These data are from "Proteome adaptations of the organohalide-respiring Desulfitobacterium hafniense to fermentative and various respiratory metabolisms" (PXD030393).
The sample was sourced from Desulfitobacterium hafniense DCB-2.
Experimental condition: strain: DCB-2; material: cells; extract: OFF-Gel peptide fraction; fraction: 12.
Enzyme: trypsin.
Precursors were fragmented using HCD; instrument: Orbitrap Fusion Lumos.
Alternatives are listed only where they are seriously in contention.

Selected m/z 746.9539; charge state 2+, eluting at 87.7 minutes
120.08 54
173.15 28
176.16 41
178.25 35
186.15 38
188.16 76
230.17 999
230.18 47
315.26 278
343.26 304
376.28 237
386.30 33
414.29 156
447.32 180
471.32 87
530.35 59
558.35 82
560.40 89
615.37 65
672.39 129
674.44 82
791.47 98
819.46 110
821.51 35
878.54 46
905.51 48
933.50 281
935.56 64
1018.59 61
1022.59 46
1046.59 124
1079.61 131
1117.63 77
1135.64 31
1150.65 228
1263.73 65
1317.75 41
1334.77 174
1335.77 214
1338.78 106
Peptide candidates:
1. (tmt)-IAGSGGFNLAK(tmt): confident, 99%
Modified residues: a TMT 6/10/11-plex tag on the N-terminus and a TMT 6/10/11-plex tag on K11
Molecular formula: C62[13C]8H115N15[15N]2O18
Monoisotopic mass: 1491.8815 Da
Mass error: +7.9 ppm
Bonds covered: 10 of 10
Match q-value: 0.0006
Protein: CoA-substrate-specific enzyme activase (Dhaf_2933, B8FYN3)
Protein positions: 63-73
Species: Desulfitobacterium hafniense
Neutral mass: 1491.893 Da
Specificity: one end was not made by the enzyme
Residues the ladder does not order: none
Explained peaks: y1 (376.28) | y2 (447.32) | y3 (560.40) | y4 (674.44) | y5 (821.51) | y6 (878.54) | y7 (935.56) | y8 (1022.59) | y9 (1079.61) | y10 (1150.65) | b1 (343.26) | b2 (414.29) | b3 (471.32) | b4 (558.35) | b5 (615.37) | b6 (672.39) | b7 (819.46) | b8 (933.50) | b9 (1046.59) | b10 (1117.63) | a1 (315.26) | a2 (386.30) | a4 (530.35) | a7 (791.47) | a8 (905.51) | a9 (1018.59) | immonium F (120.08) | intact tag (230.17)